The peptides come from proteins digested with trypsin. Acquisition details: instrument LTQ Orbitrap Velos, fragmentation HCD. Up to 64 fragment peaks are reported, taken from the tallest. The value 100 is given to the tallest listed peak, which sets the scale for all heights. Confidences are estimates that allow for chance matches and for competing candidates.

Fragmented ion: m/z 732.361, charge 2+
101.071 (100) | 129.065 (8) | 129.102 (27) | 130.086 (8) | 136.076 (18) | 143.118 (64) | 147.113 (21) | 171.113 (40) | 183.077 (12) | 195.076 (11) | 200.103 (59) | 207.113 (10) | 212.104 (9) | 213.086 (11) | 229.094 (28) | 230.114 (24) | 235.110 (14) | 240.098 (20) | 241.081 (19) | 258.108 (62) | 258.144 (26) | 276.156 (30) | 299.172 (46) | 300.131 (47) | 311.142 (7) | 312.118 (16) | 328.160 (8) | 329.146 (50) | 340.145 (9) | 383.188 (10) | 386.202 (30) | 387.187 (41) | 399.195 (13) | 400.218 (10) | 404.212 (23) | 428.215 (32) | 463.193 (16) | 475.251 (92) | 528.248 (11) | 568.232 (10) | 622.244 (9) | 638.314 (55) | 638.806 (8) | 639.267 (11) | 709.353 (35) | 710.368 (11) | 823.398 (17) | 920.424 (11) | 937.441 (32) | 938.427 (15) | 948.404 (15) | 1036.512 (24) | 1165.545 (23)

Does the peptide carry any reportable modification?
Negative.

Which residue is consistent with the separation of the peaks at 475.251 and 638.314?
The spacing comes out at 163.063. That corresponds to tyrosine (Y), residue mass 163.063.

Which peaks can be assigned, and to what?
147.113,y1+
276.156,y2+
404.212,y3+
475.251,y4+
638.314,y5+
709.353,y6+
823.398,y7+
937.441,y8+
1036.512,y9+
1165.545,y10+
171.113,b2+
299.172,b3+
428.215,b4+
129.102,y1-H2O+
130.086,y1-NH3+
258.144,y2-H2O+
386.202,y3-H2O+
387.187,y3-NH3+
143.118,a2+
400.218,a4+
200.103,int AQ
207.113,int AY-CO
229.094,int NN
230.114,int QE-CO
235.110,int AY
240.098,int QE-H2O
258.108,int QE
300.131,int NNA
328.160,int VNN
329.146,int AQE
463.193,int NNAY
101.071,imm Q
136.076,imm Y

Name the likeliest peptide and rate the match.
1) VAQEVNNAYAQEK, secure

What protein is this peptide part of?
Extracellular solute-binding protein (JK351_04630, A0A8T5CLX9), residues 479 to 491.